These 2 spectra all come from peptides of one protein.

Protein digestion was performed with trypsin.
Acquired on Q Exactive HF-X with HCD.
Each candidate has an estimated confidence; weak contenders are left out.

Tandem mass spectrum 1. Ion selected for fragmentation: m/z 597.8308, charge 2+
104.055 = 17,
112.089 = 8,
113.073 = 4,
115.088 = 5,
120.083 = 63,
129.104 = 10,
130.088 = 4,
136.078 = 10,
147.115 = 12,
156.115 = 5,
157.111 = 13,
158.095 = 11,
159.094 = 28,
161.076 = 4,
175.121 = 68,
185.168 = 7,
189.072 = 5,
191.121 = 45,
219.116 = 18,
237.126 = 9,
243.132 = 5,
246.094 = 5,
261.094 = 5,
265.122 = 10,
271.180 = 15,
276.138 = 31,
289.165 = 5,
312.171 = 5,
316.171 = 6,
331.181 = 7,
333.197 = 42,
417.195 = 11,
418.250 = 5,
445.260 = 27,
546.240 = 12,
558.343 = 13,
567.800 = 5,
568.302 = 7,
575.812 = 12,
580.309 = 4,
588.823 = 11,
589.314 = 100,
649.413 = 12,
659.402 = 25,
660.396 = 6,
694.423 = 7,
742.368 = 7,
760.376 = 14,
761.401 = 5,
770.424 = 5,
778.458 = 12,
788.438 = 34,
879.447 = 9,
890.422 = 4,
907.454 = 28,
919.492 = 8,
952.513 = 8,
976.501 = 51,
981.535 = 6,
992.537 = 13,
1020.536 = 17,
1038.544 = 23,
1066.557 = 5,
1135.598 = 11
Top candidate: RMEELTFLR
How sure: high, 90%
Assignments:
| m/z | ion |
|---|---|
| 589.314 | p-NH3^2 |
| 175.121 | y1 |
| 120.083 | Imm-F |
| 907.454 | b7 |
| 1038.544 | y8 |
| 104.055 | Imm-M |
| 1020.536 | b8 |
| 271.180 | y2-NH3 |
| 760.376 | b6 |
| 157.111 | y1-H2O |
| 992.537 | a8 |
| 649.413 | y5 |
| 546.240 | b4 |
| 778.458 | y6 |
| 588.823 | p-H2O^2 |
| 417.195 | b3 |
| 158.095 | y1-NH3 |
| 879.447 | a7 |
| 112.089 | Imm-R-NH3 |
| 742.368 | b6-H2O |
| 418.250 | y3-NH3 |
| 261.094 | internal ME |
| 890.422 | b7-NH3 |
Apparently also in the isolation window: AFGMETIGVNR (2+, m/z 597.81): b2 219.116, b3 276.138, y2 289.165, y4 445.260, y5 558.343, y7 788.438, y9 976.501

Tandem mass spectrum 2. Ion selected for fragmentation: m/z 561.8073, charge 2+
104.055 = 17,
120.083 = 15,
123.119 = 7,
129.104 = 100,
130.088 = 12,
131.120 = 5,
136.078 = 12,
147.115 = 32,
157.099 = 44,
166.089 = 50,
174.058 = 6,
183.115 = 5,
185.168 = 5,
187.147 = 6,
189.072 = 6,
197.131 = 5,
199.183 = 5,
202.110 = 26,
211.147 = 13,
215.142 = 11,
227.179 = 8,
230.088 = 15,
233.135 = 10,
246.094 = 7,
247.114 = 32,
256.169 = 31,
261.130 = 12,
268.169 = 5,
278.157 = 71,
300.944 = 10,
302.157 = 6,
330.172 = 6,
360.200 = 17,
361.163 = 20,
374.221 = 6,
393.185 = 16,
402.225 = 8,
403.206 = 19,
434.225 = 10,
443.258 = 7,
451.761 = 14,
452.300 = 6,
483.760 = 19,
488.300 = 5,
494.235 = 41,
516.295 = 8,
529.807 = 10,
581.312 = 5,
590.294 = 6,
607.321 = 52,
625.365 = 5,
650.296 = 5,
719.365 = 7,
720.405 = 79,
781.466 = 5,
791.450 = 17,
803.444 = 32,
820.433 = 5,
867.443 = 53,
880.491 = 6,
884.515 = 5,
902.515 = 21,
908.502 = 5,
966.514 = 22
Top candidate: GVVM(+15.99)ILTDMK
How sure: very high, 99%
Assignments:
| m/z | ion |
|---|---|
| 129.104 | a2 |
| 720.405 | y6 |
| 278.157 | y2 |
| 867.443 | y7 |
| 607.321 | y5 |
| 157.099 | b2 |
| 494.235 | y4 |
| 147.115 | y1 |
| 803.444 | y7-CH4SO |
| 247.114 | internal VM(+15.99) |
| 256.169 | b3 |
| 966.514 | y8 |
| 902.515 | y8-CH4SO |
| 403.206 | b4 |
| 483.760 | y8^2 |
| 104.055 | Imm-M |
| 360.200 | internal VM(+15.99)I |
| 393.185 | y3 |
| 451.761 | y8-CH4SO^2 |
| 261.130 | y2-NH3 |
| 130.088 | y1-NH3 |
| 215.142 | internal LT |
| 529.807 | p-CH4SO^2 |
| 434.225 | y7^2 |
| 402.225 | y7-CH4SO^2 |
| 516.295 | b5 |
| 227.179 | internal IL |
| 443.258 | internal ILTD |
| 187.147 | internal LT-CO |
| 330.172 | internal LTD |
| 590.294 | y5-NH3 |
| 199.183 | internal IL-CO |
| 488.300 | a5 |
| 197.131 | internal LT-H2O |

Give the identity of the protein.
UDP-N-acetylenolpyruvoylglucosamine reductase (murB, A0A2R8A315, Carnobacterium divergens).

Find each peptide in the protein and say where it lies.
GVVMILTDMK (77-86), RMEELTFLR (201-209).

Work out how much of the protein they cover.
Sequence coverage: 19/302 residues, 6%.